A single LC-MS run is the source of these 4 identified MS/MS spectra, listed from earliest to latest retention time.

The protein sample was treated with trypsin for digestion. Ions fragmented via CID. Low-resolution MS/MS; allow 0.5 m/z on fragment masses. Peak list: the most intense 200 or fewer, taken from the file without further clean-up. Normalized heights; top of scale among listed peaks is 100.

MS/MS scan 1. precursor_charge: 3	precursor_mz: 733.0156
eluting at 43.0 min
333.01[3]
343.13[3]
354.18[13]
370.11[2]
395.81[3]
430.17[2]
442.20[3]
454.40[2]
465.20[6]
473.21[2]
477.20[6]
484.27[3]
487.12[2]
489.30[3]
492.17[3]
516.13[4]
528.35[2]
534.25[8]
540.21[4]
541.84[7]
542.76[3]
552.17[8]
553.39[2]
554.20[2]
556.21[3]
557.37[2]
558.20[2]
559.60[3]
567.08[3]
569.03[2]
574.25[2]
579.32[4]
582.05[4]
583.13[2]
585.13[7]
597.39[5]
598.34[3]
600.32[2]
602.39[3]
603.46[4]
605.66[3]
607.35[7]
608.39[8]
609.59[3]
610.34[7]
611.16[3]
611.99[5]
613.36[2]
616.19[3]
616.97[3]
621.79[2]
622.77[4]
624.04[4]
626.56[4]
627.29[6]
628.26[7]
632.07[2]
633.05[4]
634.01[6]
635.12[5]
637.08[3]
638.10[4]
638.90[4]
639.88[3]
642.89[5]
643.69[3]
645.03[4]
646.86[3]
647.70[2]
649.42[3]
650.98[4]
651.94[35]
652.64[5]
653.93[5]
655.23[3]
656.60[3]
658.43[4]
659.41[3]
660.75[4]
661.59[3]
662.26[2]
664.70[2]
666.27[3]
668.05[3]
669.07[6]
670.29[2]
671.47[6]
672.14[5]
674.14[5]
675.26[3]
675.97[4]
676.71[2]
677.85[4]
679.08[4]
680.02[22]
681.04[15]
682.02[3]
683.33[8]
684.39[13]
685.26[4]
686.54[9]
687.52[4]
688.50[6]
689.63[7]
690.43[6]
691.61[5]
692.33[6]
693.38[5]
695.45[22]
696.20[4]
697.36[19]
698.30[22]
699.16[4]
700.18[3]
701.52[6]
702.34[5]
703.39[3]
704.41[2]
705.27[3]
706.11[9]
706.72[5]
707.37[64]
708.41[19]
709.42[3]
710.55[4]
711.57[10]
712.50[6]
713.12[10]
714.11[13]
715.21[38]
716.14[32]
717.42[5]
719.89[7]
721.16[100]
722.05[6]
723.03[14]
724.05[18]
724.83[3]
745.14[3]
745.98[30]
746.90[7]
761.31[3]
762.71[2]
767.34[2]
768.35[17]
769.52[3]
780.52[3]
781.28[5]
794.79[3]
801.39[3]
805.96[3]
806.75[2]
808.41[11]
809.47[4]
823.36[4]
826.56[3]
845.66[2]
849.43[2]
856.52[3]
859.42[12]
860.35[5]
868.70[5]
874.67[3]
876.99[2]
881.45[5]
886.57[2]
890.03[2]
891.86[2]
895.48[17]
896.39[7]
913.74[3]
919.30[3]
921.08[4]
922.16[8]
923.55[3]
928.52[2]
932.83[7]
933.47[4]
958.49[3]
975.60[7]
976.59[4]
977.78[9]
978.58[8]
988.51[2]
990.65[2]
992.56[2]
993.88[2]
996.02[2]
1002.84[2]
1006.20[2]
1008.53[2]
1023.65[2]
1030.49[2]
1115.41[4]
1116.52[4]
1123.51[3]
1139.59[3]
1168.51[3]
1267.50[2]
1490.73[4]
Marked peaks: y6 at 610.34; y7 +P at 707.37; y8 +T at 808.41; y9 +S at 895.48; b5 at 597.39; b10 at 1139.59; b11²⁺ +Y at 651.94; b12²⁺ +S at 695.45; b13 +T at 1490.73; b13²⁺ at 745.98; b12-H2O²⁺ at 686.54; b3-NH3 or y7²⁺ at 354.18; y6 isotope at 611.16; y7 isotope at 708.41; y8 isotope at 809.47; y9 isotope at 896.39
Peptide call: TLRPEPC(+57.02)VEGYSTPGGYSAR (firm)

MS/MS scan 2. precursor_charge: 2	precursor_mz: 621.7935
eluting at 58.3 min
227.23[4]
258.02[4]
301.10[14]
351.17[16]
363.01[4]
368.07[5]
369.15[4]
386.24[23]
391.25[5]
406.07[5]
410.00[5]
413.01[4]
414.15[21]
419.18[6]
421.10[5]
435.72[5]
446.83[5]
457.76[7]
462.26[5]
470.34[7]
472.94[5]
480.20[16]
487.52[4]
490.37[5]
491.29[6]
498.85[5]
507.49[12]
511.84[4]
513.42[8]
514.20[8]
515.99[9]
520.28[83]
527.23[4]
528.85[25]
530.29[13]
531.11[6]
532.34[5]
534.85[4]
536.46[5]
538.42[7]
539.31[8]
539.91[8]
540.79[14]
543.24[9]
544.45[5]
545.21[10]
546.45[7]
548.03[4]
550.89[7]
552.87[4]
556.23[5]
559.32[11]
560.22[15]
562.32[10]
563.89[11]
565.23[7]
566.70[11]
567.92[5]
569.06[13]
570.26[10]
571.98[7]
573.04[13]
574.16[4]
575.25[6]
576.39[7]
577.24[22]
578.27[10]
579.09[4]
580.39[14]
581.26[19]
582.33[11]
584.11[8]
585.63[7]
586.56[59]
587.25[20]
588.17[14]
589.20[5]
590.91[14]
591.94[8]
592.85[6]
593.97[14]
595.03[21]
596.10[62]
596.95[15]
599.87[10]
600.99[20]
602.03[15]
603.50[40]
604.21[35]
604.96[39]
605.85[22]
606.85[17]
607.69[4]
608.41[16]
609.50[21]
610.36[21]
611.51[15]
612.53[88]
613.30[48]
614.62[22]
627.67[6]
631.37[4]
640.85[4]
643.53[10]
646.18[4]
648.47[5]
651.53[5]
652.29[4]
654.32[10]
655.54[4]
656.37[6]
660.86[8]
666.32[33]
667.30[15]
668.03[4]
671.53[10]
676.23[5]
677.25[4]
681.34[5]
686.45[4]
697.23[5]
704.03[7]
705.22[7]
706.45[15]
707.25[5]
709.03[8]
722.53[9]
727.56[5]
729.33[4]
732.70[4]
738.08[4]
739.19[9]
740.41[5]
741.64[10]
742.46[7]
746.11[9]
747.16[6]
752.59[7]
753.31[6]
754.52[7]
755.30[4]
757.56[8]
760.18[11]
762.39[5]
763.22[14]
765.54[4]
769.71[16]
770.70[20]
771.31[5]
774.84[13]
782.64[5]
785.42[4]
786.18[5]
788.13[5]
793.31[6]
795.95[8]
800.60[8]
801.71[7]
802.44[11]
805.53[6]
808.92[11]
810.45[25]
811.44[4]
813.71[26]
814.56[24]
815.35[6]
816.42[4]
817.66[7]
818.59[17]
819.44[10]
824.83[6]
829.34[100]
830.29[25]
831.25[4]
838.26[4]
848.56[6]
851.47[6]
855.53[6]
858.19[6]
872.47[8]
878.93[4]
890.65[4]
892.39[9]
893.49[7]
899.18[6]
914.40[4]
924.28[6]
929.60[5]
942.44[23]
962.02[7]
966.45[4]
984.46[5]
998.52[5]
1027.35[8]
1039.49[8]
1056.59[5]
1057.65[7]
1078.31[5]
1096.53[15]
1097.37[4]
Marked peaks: y3 +GFK at 351.17; y4 +E at 480.20; y5 +W at 666.32; y6 +Y at 829.34; y7 +L at 942.44; y8²⁺ +N at 528.85; y9²⁺ +D at 586.56; b3 +ADN at 301.10; b4 +L at 414.15; b5 +Y at 577.24; b6 +W at 763.22; b7 +E at 892.39; b9 +GF at 1096.53; y4-H2O at 462.26; y8-NH3 at 1039.49; b5-NH3 at 560.22; parent-H2O²⁺ at 612.53; b5 isotope at 578.27; y5 isotope at 667.30; y6 isotope at 830.29; b7 isotope at 893.49; b9 isotope at 1097.37
Peptide call: ADNLYWEGFK (firm)

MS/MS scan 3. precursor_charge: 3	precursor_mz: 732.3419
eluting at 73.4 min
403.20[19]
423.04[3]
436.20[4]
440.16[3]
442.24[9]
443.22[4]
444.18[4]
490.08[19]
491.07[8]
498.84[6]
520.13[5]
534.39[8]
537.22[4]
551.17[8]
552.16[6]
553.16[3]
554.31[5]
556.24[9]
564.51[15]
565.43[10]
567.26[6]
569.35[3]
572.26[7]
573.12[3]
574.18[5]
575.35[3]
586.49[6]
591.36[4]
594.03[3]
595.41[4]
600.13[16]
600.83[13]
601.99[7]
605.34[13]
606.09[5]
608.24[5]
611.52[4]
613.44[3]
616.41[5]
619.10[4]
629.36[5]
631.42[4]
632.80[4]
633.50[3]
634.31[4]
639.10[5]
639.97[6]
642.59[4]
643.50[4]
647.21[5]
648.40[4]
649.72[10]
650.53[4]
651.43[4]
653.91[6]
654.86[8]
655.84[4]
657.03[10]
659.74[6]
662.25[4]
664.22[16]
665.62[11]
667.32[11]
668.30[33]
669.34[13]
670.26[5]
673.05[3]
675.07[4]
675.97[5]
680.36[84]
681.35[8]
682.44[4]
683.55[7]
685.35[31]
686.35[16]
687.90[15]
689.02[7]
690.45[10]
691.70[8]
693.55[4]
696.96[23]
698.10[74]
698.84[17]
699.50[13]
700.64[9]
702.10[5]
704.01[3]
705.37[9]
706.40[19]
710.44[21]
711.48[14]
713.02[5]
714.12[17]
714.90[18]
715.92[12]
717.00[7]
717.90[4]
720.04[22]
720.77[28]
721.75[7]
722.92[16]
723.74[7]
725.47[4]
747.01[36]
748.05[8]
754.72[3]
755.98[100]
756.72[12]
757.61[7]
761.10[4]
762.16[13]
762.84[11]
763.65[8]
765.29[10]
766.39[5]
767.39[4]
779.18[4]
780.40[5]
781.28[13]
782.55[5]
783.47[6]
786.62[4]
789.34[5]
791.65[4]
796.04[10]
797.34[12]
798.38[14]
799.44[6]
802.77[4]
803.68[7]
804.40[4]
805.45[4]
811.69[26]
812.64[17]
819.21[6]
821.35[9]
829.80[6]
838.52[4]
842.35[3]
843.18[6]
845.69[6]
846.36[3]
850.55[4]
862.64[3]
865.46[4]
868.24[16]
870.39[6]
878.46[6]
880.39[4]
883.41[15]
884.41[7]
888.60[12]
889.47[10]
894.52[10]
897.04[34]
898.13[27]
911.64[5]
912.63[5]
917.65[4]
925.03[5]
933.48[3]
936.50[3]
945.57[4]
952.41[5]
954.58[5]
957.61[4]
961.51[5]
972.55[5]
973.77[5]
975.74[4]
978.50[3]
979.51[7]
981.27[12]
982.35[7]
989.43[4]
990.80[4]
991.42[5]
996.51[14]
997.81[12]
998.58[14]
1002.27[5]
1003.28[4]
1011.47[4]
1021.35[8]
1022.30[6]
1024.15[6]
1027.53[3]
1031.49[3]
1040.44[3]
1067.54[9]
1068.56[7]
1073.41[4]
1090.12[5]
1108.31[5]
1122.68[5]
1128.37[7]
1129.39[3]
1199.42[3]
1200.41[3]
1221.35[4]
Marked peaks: y3 +PMR at 403.20; y5 +DS at 605.34; y6 +T at 706.40; y7 +D at 821.35; y8 +C(+57.02) at 981.27; y11²⁺ +IAF at 657.03; y13²⁺ +PT at 755.98; b6 at 572.26; b7 +I at 685.35; b9 +PT at 883.41; b10 +I at 996.51; b11 +A at 1067.54; b11²⁺ at 534.39; b13²⁺ +FC(+57.02) at 687.90; b15²⁺ +DT at 796.04; b17²⁺ +DS at 897.04; y13-H2O²⁺ at 747.01; b7-H2O at 667.32; b7-NH3 at 668.30; y4 or b10-H2O²⁺ at 490.08; b6 isotope at 573.12; b7-NH3 isotope at 669.34; b7 isotope at 686.35; b9 isotope at 884.41; y8 isotope at 982.35; b11 isotope at 1068.56
Peptide call: ESALGNIPTIAFC(+57.02)DTDSPMR (firm)

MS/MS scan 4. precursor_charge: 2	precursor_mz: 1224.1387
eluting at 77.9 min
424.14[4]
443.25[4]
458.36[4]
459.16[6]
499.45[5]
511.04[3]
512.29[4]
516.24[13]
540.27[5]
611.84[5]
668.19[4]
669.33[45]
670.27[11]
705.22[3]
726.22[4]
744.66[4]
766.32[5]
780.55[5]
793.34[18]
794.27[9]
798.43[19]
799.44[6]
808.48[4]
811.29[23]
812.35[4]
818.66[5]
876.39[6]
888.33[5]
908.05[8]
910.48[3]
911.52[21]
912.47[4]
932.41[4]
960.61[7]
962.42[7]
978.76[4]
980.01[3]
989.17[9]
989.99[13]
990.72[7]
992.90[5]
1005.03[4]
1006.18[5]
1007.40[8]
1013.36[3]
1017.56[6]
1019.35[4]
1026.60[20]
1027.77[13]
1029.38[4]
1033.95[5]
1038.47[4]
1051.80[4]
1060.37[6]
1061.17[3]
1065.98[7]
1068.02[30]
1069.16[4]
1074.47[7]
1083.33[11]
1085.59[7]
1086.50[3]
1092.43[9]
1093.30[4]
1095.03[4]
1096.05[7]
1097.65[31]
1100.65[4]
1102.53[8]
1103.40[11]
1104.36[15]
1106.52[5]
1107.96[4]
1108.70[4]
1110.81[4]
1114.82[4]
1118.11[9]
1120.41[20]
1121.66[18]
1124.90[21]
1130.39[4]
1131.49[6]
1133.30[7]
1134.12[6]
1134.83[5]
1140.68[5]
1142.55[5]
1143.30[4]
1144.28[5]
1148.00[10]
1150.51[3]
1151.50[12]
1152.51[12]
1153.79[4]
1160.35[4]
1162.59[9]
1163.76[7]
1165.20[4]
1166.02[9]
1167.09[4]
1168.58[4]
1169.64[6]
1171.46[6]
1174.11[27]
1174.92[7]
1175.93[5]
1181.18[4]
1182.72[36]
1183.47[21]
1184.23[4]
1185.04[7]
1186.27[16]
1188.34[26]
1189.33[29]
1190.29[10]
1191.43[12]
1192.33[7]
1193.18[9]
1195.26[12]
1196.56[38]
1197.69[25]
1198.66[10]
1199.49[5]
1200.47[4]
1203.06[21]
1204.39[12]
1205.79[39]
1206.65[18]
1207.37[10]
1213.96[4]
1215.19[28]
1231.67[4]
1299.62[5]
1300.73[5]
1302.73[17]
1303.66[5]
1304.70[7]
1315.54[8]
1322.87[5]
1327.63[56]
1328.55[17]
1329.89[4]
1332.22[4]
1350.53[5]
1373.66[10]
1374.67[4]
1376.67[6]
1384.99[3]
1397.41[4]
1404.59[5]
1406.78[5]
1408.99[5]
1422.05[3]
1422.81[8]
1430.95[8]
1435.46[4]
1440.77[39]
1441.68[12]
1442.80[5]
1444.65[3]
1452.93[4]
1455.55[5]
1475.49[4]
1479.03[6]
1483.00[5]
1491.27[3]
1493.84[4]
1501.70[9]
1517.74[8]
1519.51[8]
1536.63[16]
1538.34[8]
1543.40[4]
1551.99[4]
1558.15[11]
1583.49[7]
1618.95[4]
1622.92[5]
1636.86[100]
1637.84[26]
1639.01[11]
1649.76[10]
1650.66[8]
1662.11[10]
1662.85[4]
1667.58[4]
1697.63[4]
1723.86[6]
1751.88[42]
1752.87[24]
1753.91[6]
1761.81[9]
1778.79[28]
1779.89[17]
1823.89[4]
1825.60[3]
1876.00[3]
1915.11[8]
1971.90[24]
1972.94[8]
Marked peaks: y4 at 458.36; y6 +PN at 669.33; y7 +E at 798.43; y8 +L at 911.52; y9 +D at 1026.60; y10 +A at 1097.65; y12 +TE at 1327.63; y13 +L at 1440.77; y15 +PV at 1636.86; y16 +D at 1751.88; y19²⁺ +YGY at 1068.02; b7 at 811.29; b9 +PV at 1007.40; b10 +L at 1120.41; b12 +TE at 1350.53; b14 +AD at 1536.63; b15 +L at 1649.76; b16 +E at 1778.79; y15-H2O at 1618.95; b4-NH3 at 459.16; b5-NH3 at 516.24; b7-H2O at 793.34; b10-H2O at 1102.53; b10-NH3 at 1103.40; b13-NH3 at 1404.59; b16-NH3 at 1761.81; a10 at 1092.43; y18 or b18-H2O at 1971.90; parent-H2O²⁺ at 1215.19; y6 isotope at 670.27; y7 isotope at 799.44; b7 isotope at 812.35; y8 isotope at 912.47; y9 isotope at 1027.77; y12 isotope at 1328.55; y13 isotope at 1441.68; y15 isotope at 1637.84; b15 isotope at 1650.66; y16 isotope at 1752.87; b16 isotope at 1779.89
Peptide call: QALYGYDPVLTEADLEPNIVVK (firm)